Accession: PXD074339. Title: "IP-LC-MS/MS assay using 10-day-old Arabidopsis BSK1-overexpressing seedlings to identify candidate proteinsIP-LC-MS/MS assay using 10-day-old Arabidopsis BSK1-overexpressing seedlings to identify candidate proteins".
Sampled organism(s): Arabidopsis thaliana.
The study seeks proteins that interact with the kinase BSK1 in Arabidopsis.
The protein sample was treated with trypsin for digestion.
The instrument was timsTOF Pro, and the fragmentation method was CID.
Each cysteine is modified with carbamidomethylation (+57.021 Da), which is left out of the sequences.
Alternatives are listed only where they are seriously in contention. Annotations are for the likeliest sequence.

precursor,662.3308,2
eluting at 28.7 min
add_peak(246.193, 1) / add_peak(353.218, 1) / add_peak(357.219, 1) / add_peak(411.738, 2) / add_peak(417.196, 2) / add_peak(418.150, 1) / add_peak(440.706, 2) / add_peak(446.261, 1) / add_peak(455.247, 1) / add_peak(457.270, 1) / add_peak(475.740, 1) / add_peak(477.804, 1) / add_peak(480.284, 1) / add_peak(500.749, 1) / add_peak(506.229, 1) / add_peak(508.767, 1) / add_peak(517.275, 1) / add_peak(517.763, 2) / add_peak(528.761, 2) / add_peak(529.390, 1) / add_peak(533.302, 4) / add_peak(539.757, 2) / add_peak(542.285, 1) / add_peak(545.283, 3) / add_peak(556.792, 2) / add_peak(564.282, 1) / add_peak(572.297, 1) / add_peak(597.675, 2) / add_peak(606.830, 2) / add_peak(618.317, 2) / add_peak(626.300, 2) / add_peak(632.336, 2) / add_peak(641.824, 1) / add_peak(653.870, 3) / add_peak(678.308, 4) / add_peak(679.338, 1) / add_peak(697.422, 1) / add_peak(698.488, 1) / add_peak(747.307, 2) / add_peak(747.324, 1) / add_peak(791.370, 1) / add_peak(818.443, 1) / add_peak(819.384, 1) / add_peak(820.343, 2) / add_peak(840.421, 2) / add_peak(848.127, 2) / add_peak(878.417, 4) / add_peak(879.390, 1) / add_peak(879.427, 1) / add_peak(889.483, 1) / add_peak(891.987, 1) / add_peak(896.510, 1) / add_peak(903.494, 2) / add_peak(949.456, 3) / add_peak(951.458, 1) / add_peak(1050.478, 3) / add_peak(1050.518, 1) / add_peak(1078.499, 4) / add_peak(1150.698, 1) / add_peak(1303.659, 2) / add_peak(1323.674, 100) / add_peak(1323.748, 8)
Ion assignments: 1323.67 = precursor, 878.42 = b8, 1078.50 = b10, 533.30 = y5, 949.46 = b9, 539.76 = b10^2, 506.23 = b4, 818.44 = y8, 357.22 = y3-18, 446.26 = y4, 879.43 = b8 13C, 791.37 = b7
Best candidate: SRDFGDLSAEVK - strong
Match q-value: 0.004
Order taken from the database: S1-F4, G5-L7, V11-K12